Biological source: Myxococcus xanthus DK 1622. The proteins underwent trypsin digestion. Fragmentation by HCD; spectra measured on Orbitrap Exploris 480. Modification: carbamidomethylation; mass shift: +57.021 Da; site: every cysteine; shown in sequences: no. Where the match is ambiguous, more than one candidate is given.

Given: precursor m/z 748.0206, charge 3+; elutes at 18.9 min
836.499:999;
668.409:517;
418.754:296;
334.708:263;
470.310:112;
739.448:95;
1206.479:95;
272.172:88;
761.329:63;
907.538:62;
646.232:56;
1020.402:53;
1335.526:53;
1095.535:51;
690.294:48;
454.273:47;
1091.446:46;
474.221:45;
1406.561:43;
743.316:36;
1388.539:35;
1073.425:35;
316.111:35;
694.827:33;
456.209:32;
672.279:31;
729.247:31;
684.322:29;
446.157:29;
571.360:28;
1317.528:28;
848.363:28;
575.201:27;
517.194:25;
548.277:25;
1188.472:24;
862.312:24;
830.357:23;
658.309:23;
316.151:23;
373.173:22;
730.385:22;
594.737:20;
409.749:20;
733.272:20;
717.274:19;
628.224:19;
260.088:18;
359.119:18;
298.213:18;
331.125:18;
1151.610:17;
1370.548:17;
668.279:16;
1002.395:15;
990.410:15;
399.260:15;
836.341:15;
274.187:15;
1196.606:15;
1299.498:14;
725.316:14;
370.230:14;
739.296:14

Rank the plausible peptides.
1) TDVGTSEASGDADEAPAPTPVVR	very high

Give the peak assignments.
internal SGD 260.088; y2 274.187; b3 316.151; internal ASGD 331.125; y6^2 334.708; internal GDAD 359.119; y7^2 370.230; b4 373.173; y8-H2O^2 409.749; y8^2 418.754; y9^2 454.273; b5-H2O 456.209; y4 470.310; b5 474.221; y5 571.360; y6 668.409; b7-H2O 672.279; b7 690.294; y7 739.448; b8-H2O 743.316; b8 761.329; b9-H2O 830.357; y8 836.499; b9 848.363; y9 907.538; b11-H2O 1002.395; b12 1091.446; y11 1151.610; b13-H2O 1188.472; b13 1206.479; b14 1335.526; b15-H2O 1388.539; b15 1406.561

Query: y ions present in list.
y2, y4, y5, y6, y7, y8, y9 and y11.